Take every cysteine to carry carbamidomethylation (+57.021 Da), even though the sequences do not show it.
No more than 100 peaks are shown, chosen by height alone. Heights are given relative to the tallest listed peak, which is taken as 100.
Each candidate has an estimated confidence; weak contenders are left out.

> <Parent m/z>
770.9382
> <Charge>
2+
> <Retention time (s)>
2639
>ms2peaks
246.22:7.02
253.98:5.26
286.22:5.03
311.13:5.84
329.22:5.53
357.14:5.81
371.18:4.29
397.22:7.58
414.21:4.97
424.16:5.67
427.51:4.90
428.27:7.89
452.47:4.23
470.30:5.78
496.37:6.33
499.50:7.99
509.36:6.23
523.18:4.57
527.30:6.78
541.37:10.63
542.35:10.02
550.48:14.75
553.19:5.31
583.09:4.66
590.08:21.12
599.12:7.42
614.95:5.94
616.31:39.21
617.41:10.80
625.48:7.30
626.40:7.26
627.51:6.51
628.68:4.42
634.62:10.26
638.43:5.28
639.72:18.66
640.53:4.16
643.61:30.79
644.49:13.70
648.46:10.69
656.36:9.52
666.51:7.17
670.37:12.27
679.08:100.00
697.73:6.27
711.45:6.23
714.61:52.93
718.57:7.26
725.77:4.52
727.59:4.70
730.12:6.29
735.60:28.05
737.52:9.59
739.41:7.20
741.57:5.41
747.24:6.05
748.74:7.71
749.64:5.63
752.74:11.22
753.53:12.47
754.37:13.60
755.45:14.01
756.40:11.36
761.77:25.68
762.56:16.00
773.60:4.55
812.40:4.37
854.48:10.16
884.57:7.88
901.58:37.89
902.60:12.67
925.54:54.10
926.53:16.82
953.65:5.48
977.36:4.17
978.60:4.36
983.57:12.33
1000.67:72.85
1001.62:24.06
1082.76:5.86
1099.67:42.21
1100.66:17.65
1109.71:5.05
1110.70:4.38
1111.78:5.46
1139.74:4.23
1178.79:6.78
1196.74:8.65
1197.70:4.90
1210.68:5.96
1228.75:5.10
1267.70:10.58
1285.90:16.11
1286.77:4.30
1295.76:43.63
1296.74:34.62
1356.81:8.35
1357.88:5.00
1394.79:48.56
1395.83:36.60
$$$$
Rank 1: IAAGEVVERPSSVVK
Est. probability: 0.99
PTMs: none; Molecular formula: C67H117N19O22; Calculated mass: 1539.8621 Da; Error: -0.1 ppm; Cleavages seen: 12 of 14; Source protein: DNA mismatch repair protein MutL (mutL, A6QGJ5); Position in protein: 15-29
Ions assigned: 246.22 y2, 424.16 b5-H2O, 541.37 b6, 550.48 y10++, 614.95 y11++, 616.31 y6, 617.41 y6 M+1, 634.62 y12-H2O++, 643.61 y12++, 648.46 b13++, 679.08 y13++, 714.61 y14++, 755.45 y7-NH3, 884.57 y8-NH3, 901.58 y8, 902.60 y8 M+1, 925.54 b9, 926.53 b9 M+1, 983.57 y9-NH3, 1000.67 y9, 1001.62 y9 M+1, 1082.76 y10-NH3, 1099.67 y10, 1100.66 y10 M+1, 1109.71 b11, 1110.70 b11 M+1, 1196.74 b12, 1197.70 b12 M+1, 1210.68 y11-H2O, 1228.75 y11, 1267.70 y12-H2O or a13, 1285.90 y12, 1286.77 y12 M+1, 1295.76 b13, 1296.74 b13 M+1, 1356.81 y13, 1357.88 y13 M+1, 1394.79 b14, 1395.83 b14 M+1

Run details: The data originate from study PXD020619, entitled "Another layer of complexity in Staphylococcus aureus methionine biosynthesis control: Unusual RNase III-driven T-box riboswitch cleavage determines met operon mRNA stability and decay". Sample from Staphylococcus aureus subsp. aureus str. Newman. Sample details: strain: Newman; material: cells; medium: chemically defined medium without methionine; treatment: methionine addition after methionine deprivation; dose: 10 mM methionine; time: 240 min after methionine addition; method: Orbitrap Elite, label-free. The protease used was trypsin. The technique used to fragment the peptides was CID. Fragment tolerance: 0.5 m/z.